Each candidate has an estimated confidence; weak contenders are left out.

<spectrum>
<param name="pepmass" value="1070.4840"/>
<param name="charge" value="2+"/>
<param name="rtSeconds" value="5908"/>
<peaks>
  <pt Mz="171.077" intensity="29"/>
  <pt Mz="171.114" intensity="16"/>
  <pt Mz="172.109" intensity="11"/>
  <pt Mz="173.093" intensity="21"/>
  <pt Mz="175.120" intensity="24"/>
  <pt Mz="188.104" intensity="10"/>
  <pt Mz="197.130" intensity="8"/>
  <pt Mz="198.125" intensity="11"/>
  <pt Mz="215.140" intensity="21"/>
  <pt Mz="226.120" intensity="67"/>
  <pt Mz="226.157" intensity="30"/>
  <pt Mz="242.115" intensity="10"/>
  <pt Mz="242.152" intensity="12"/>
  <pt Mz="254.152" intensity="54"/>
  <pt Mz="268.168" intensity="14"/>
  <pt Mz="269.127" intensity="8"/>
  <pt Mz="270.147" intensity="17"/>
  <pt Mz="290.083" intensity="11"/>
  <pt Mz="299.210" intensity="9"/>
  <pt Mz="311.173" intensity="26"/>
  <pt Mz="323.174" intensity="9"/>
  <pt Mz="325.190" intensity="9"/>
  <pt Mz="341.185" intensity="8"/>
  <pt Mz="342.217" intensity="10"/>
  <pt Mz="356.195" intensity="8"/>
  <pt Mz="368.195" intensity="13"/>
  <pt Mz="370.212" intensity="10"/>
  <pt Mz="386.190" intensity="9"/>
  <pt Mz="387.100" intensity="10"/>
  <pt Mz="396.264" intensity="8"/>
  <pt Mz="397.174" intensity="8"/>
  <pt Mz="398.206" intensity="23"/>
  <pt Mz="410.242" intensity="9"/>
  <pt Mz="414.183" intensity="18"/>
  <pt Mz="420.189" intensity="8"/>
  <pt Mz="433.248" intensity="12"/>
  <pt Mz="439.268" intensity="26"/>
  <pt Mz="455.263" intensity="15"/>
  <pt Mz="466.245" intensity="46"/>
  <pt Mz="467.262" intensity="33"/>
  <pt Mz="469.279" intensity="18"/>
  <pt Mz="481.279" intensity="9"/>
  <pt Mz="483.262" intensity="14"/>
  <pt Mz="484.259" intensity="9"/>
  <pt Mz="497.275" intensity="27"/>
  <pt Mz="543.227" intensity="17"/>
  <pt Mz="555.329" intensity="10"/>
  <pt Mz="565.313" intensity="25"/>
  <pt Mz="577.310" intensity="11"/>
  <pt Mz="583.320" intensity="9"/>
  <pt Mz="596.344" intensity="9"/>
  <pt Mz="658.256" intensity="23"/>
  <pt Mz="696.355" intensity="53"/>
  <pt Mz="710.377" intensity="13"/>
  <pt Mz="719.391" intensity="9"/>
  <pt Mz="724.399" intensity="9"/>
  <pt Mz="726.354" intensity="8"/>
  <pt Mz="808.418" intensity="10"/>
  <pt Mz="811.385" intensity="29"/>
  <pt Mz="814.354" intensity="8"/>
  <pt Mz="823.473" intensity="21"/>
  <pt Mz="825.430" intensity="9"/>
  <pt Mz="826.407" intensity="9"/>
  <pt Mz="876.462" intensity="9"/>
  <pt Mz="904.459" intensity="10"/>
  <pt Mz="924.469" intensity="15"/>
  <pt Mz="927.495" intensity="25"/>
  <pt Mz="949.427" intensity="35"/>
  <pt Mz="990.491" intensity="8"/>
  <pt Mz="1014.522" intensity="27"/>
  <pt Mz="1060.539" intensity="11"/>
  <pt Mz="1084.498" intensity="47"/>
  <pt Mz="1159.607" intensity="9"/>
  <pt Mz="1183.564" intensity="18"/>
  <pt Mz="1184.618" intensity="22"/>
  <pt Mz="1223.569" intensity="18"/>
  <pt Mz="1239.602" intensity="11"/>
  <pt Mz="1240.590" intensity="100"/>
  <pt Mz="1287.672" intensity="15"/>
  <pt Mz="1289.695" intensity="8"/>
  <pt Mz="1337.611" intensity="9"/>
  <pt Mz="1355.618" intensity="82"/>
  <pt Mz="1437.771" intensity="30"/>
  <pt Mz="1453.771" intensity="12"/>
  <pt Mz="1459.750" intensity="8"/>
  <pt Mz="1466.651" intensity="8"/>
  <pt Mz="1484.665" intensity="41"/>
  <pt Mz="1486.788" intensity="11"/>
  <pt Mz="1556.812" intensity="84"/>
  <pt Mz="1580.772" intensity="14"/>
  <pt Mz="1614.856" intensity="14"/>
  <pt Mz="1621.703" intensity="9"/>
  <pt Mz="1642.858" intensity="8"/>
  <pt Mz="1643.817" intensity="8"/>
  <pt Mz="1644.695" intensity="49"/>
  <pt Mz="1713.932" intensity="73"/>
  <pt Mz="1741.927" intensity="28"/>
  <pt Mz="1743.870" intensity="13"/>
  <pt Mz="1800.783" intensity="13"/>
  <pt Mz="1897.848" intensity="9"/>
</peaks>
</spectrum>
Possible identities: {"EIPGVC[+57.0215]EN[+0.9840]GVC[+57.0215]IN[+0.9840]MVGSFR": "99%"}
Modified residues: carbamidomethylation on C6, deamidation on N8, carbamidomethylation on C11 and deamidation on N13
Formula: C89H142N24O31S3
Mass error: +4.6 ppm
Explained intensity: 39%
Bond coverage: 14 of 18
Protein: Fibrillin-1 (FBN1, P35555)
Protein positions: 1772-1790
Precursor neutral mass: 2138.953 Da
Stretches of unproven order: E1-I2, G4-V5, G16-F18
Assignments:
y1 175.120
y4 466.245
y5 565.313
y6 696.355
y7 811.385
y8 924.469
y9 1084.498
y10 1183.564
y11 1240.590
y12 1355.618
y13 1484.665
y14 1644.695
y16 1800.783
y17 1897.848
y17^2 949.427
y11-17 1223.569
y12-18 1337.611
y13-18 1466.651
a2 215.140
int(PGV) 254.152
int(IPG) 268.168
int(PGVC[+57.0215]) 414.183
int(PGVC[+57.0215]E) 543.227
int(PGVC[+57.0215]EN[+0.9840]) 658.256

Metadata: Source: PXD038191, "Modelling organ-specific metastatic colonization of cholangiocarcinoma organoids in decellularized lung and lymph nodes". Species sampled: Homo sapiens. Recorded for this sample: material: decellularized lung tissue. The protease used was trypsin. Acquired on Orbitrap Fusion Lumos with HCD.